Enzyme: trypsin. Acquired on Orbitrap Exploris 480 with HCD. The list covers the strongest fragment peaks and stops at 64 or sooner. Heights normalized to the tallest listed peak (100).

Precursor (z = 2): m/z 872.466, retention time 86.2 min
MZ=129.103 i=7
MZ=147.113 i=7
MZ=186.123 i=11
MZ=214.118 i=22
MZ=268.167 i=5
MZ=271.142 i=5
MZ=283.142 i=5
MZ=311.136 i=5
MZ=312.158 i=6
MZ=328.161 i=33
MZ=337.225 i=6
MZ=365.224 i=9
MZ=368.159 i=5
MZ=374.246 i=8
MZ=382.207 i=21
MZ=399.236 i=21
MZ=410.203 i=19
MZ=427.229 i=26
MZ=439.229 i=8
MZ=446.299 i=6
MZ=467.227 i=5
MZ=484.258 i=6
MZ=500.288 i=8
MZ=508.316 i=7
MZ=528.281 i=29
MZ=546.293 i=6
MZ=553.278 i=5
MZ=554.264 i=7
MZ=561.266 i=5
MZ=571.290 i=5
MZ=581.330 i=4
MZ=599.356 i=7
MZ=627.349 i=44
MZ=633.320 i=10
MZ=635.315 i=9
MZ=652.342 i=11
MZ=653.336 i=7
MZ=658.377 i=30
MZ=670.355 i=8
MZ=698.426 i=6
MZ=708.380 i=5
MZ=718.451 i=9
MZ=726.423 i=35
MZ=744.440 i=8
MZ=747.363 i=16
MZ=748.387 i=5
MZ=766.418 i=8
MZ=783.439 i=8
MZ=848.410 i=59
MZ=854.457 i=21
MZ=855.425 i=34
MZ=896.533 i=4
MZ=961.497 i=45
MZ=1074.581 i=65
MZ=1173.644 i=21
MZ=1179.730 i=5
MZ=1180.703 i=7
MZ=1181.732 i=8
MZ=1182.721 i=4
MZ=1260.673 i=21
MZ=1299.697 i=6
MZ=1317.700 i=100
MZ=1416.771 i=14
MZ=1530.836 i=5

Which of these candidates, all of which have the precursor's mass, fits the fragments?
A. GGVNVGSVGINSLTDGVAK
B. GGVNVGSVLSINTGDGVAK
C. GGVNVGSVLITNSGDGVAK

Answer: C
b and y ions matched: 14 for A, 17 for B and 21 for C.

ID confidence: very strong, 99%
Identified fragments:
1317.70: y14
1074.58: y11
848.41: y9
961.50: y10
328.16: b4
528.28: y6-18
427.23: b5
214.12: b3
1260.67: y13
1173.64: y12
399.24: a5
410.20: b5-17
747.36: y8
1416.77: y15
652.34: b8-18
186.12: a3
633.32: y7
374.25: y4
670.36: b8
766.42: b9-17
783.44: b9
554.26: b7-17
129.10: y1-18
653.34: b8-17
147.11: y1
484.26: b6
1299.70: y14-18
546.29: y6
467.23: b6-17
311.14: b4-17
1530.84: y16
271.14: int GVN
553.28: b7-18
571.29: b7
896.53: b10